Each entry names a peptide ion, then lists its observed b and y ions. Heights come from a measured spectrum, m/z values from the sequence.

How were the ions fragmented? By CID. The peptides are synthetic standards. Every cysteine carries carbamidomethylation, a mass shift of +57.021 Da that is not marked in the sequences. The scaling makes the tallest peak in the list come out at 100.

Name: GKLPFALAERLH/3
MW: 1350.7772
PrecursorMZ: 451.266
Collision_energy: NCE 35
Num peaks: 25
156.077 6 y1
186.124 21 b2
213.135 2 y3(2+)
269.161 2 y2
299.208 19 b3
307.687 2 b6(2+)
313.174 6 y5(2+)
364.229 5 b7(2+)
369.716 10 y6(2+)
399.747 3 b8(2+)
405.235 3 y7(2+)
425.262 5 y3
478.769 5 y8(2+)
527.296 97 y9(2+)
542.319 6 b10(2+)
543.329 3 b5
554.305 16 y4
583.838 100 y10(2+)
598.861 13 b11(2+)
614.366 11 b6
625.342 25 y5
727.450 4 b7
738.426 7 y6
809.463 6 y7
956.531 2 y8

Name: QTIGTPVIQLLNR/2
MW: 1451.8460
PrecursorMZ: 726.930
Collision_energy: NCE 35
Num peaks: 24
230.114 2 b2
289.162 5 y2
343.198 2 b3
402.246 5 y3
476.801 9 y8(2+)
501.267 6 b5
515.330 9 y4
527.324 2 y9(2+)
555.835 2 y10(2+)
612.377 8 y11(2+)
643.389 16 y5
662.901 5 y12(2+)
697.388 2 b7
756.473 17 y6
810.472 1 b8
855.541 2 y7
938.531 1 b9
952.594 100 y8
1051.615 1 b10
1053.641 6 y9
1110.663 21 y10
1164.699 2 b11
1223.747 11 y11
1278.742 1 b12

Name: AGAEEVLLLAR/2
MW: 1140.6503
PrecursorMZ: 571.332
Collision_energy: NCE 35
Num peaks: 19
175.119 9 y1
200.103 5 b3
246.156 62 y2
329.146 14 b4
359.240 100 y3
458.188 20 b5
472.324 98 y4
507.303 9 y9(2+)
535.814 1 y10(2+)
557.257 46 b6
585.408 93 y5
670.341 62 b7
684.477 51 y6
783.425 78 b8
813.519 45 y7
896.509 68 b9
942.562 13 y8
967.546 19 b10
1013.599 2 y9

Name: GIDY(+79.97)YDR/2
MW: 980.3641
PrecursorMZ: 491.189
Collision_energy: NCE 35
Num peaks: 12
171.113 13 b2
175.119 3 y1
286.140 5 b3
290.146 5 y2
406.137 25 y5(2+)
453.209 11 y3
462.679 15 y6(2+)
529.169 6 b4
692.233 3 b5
696.239 14 y4
807.260 4 b6
811.266 100 y5